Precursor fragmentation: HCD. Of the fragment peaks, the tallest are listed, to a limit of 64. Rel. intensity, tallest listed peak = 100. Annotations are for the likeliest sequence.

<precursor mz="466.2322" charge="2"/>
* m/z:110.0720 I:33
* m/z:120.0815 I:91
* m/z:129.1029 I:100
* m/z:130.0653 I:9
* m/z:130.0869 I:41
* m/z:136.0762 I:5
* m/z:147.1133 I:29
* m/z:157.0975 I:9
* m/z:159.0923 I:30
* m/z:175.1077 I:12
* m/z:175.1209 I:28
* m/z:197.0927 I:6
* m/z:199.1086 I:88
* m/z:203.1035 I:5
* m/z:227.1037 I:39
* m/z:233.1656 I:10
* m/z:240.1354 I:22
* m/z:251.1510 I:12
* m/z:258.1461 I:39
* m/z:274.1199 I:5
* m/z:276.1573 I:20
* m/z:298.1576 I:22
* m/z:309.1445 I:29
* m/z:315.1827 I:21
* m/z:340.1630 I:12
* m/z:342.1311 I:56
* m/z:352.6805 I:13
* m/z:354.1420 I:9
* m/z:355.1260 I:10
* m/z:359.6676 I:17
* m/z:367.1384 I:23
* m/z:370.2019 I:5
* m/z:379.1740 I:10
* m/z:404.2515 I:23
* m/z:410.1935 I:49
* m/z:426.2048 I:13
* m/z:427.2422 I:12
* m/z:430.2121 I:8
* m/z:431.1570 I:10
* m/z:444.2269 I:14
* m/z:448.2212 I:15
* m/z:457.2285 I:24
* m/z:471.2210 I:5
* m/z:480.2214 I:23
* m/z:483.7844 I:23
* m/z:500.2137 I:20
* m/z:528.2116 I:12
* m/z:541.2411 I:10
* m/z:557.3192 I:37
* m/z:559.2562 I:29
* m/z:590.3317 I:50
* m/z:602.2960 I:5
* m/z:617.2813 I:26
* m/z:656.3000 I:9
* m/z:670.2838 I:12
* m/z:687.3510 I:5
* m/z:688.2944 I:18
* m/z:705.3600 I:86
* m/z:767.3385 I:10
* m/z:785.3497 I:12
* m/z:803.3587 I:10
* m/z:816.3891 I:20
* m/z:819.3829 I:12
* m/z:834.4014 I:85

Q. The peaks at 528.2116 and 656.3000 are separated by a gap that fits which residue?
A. The gap comes to 128.0884. The residue that fits is lysine (K), residue mass 128.0950.

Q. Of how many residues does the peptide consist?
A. Peptide length = 7 residues.

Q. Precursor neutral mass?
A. 930.450 Da, which is the difference m/z − 1.00728 multiplied by 2.

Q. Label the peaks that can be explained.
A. y1-H2O 129.1029 | a2 199.1086 | y5 705.3600 | y6 834.4014 | b3 342.1311 | y4 590.3317 | y1-NH3 130.0869 | b2 227.1037 | y2-H2O 258.1461 | imm(W) 159.0923 | EDWK internal 559.2562 | y1 147.1133 | precursor-H2O²⁺ 457.2285 | y3 404.2515 | WK internal 315.1827 | y6-H2O 816.3891 | y2 276.1573 | a4 500.2137 | WKE internal 444.2269 | b6 785.3497 | b4 528.2116 | b6-H2O 767.3385 | EDW internal 431.1570 | b5 656.3000 | DWK internal 430.2121 | y5-H2O 687.3510

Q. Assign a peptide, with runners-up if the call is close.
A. PEDWKEK
Estimated confidence: confident

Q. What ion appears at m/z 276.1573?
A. At m/z 276.1573: y2, corresponding to the last 2 residues (EK), charge 1+.